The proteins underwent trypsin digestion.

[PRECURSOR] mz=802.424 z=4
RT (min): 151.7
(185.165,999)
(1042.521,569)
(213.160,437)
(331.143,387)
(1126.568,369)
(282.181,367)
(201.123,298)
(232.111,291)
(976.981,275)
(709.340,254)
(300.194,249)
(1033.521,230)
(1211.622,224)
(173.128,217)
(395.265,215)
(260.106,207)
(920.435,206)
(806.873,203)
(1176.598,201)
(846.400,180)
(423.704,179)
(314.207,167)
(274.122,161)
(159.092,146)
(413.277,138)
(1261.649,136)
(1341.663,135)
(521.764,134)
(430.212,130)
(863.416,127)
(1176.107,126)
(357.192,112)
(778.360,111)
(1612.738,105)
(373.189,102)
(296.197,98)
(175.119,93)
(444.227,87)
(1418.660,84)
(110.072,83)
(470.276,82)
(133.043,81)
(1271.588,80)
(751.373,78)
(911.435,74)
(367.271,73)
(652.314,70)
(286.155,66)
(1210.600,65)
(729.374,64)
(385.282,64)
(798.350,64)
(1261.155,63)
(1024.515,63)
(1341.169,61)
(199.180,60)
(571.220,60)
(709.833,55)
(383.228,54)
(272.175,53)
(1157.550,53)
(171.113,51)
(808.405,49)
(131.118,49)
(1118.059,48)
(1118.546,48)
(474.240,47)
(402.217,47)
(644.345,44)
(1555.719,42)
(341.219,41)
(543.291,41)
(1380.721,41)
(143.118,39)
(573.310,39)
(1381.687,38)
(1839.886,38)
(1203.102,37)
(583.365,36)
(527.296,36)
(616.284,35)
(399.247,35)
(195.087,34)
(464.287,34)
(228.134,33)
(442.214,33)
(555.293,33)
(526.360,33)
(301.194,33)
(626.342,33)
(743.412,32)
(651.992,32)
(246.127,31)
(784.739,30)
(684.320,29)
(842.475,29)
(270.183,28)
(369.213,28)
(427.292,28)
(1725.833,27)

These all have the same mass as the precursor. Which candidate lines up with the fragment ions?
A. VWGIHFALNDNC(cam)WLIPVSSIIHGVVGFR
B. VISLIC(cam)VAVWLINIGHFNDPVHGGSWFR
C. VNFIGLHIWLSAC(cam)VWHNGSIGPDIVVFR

It is B, VISLIC(cam)VAVWLINIGHFNDPVHGGSWFR. Ion matches (b and y): 3 for A, 31 for B and 2 for C.

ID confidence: 99%
Matched peaks:
- 175.119: y1+
- 652.314: y5+
- 709.340: y6+
- 846.400: y7+
- 423.704: y7++
- 1042.521: y9+
- 521.764: y9++
- 1157.550: y10+
- 1271.588: y11+
- 1418.660: y12+
- 709.833: y12++
- 1555.719: y13+
- 778.360: y13++
- 1612.738: y14+
- 806.873: y14++
- 1725.833: y15+
- 863.416: y15++
- 1839.886: y16+
- 920.435: y16++
- 976.981: y17++
- 1033.521: y18++
- 1126.568: y19++
- 751.373: y19+++
- 1176.107: y20++
- 1211.622: y21++
- 1261.155: y22++
- 1341.169: y23++
- 213.160: b2+
- 300.194: b3+
- 413.277: b4+
- 526.360: b5+
- 246.127: y3-NH3++
- 1024.515: y9-H2O+
- 911.435: y16-H2O++
- 1118.059: y19-NH3++
- 1203.102: y21-NH3++
- 282.181: b3-H2O+
- 395.265: b4-H2O+
- 185.165: a2+
- 385.282: a4+
- 143.118: internal VA-CO
- 171.113: internal VA
- 173.128: internal IS-CO
- 195.087: internal GH
- 201.123: internal IS
- 228.134: internal IN
- 232.111: internal C(cam)V-CO
- 260.106: internal C(cam)V
- 270.183: internal VAV
- 274.122: internal IC(cam)
- 286.155: internal VW
- 296.197: internal ISL-H2O
- 314.207: internal ISL
- 331.143: internal C(cam)VA
- 341.219: internal LIN
- 357.192: internal AVW
- 373.189: internal IC(cam)V
- 427.292: internal ISLI
- 430.212: internal C(cam)VAV
- 444.227: internal IC(cam)VA
- 470.276: internal AVWL
- 474.240: internal SLIC(cam)
- 527.296: internal WLIN
- 110.072: Imm-H
- 133.043: Imm-C(cam)
- 159.092: Imm-W
- 1261.649: y22++ isotope
- 1341.663: y23++ isotope